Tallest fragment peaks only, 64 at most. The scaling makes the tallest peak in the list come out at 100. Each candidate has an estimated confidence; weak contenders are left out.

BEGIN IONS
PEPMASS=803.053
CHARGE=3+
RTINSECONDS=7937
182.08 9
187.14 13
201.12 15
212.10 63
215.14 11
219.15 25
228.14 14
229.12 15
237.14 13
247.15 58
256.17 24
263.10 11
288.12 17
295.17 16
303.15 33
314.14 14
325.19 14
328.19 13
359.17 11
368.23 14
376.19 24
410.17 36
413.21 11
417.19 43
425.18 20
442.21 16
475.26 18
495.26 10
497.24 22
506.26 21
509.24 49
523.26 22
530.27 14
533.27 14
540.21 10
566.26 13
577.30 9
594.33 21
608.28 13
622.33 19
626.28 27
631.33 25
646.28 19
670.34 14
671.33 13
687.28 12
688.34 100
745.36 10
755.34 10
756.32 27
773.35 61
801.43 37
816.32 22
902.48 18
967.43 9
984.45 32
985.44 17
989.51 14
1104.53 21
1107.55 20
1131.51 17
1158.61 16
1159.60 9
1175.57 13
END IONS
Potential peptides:
1. PNLGDEFPNFTADSTIGTINFH, secure
Chemical formula: C108H155N27O36
Calculated monoisotopic mass: 2406.1128 Da
Bond coverage: 17 of 21
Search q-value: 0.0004
Source protein: Thioredoxin domain-containing protein (NEMVEDRAFT_v1g234225, A7RMT9)
Residues: 2-23
Organism: Nematostella vectensis
Annotation:
| m/z | ion |
|---|---|
| 187.14 | internal-TI-CO |
| 212.10 | b2 |
| 215.14 | internal-TI |
| 228.14 | internal-NL |
| 288.12 | internal-TAD |
| 303.15 | y2 |
| 325.19 | b3 |
| 359.17 | internal-FPN |
| 417.19 | y3 |
| 495.26 | y9 2+ |
| 497.24 | b5 |
| 530.27 | y4 |
| 608.28 | b6-H2O |
| 626.28 | b6 |
| 631.33 | y5 |
| 646.28 | internal-PNFTAD |
| 670.34 | y6-H2O |
| 671.33 | y6-NH3 |
| 688.34 | y6 |
| 745.36 | a7 |
| 755.34 | b7-H2O |
| 756.32 | b7-NH3 |
| 773.35 | b7 |
| 801.43 | y7 |
| 902.48 | y8 |
| 967.43 | b9-NH3 |
| 984.45 | b9 |
| 989.51 | y9 |
| 1104.53 | y10 |
| 1131.51 | b10 |
| 1175.57 | y11 |

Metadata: Sample species: Nematostella vectensis. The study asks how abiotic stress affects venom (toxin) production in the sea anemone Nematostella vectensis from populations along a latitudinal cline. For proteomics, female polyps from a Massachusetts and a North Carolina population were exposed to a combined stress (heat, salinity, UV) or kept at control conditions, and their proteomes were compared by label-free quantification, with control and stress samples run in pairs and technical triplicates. Recorded for this sample: material: whole polyps (3 females pooled); strain: North Carolina population; treatment: control (20 °C, normal conditions). The enzyme used for digestion was trypsin. Instrument: Q Exactive (fragmentation by HCD).